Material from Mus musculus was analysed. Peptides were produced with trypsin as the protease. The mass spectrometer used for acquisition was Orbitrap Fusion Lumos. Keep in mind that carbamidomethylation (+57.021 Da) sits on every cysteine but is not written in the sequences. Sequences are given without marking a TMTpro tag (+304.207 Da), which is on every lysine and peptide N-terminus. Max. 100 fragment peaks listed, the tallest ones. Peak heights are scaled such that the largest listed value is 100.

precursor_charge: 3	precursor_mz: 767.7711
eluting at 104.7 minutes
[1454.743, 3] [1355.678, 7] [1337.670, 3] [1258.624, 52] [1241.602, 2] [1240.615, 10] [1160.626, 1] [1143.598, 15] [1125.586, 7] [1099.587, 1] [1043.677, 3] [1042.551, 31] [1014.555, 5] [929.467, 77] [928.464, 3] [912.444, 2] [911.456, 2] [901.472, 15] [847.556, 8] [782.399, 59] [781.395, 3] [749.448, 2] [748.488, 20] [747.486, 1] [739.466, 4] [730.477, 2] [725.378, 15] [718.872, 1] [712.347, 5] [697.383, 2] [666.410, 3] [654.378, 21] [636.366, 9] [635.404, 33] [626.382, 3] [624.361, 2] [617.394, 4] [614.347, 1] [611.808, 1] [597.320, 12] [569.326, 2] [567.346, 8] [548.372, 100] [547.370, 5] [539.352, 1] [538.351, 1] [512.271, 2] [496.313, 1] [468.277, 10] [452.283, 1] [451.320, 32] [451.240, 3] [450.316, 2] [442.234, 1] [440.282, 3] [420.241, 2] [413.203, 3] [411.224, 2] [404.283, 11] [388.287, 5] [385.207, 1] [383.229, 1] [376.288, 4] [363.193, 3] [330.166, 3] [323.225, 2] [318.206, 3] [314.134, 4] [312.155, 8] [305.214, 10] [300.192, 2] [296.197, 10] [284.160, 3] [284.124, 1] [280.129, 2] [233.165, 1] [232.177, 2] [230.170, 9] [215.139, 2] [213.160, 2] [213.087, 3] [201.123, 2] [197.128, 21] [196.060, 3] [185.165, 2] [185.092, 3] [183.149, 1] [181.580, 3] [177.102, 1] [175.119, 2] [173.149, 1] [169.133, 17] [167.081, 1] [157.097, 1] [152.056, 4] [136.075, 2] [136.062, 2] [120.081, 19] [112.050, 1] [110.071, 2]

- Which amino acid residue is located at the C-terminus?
  K, lysine.

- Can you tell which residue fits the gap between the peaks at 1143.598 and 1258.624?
  The spacing comes out at 115.026. That corresponds to aspartate (D), residue mass 115.027.

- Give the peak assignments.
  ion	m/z
y1 +K	451.320
y2 +P	548.372
y3 +S	635.404
y3++	318.206
y4 +L	748.488
y5 +V	847.556
y7 +PV	1043.677
b1 +Y	468.277
b2 +E	597.320
b3 +Q	725.378
b4 +G	782.399
b5 +F	929.467
b6 +I	1042.551
b7 +T	1143.598
b8 +D	1258.624
b9 +P	1355.678
b10 +V	1454.743
y3-H2O	617.394
y4-H2O	730.477
b5-H2O	911.456
b5-NH3	912.444
b7-H2O	1125.586
b8-H2O	1240.615
b8-NH3	1241.602
b9-H2O	1337.670
a1	440.282
a2	569.326
a3	697.383
a5	901.472
a6	1014.555
int SP-CO	157.097
int SP-H2O	167.081
int PV-CO	169.133
int SP	185.092
int VL-CO	185.165
int PV	197.128
int LS	201.123
int DP	213.087
int VL	213.160
int IT	215.139
int PVV	296.197
int VLS	300.192
int DPV	312.155
int TDP	314.134
int ITD	330.166
int DPVV	411.224
int TDPV	413.203
int PVVLS	496.313
imm F	120.081
imm Y	136.075
whole tag	305.214

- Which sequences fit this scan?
  YEQGFITDPVVLSPK
Match confidence: very strong

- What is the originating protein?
  Inosine-5'-monophosphate dehydrogenase 2 (Impdh2, P24547), residues 110 to 124.

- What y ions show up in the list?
  y1, y2, y3, y4, y5 and y7.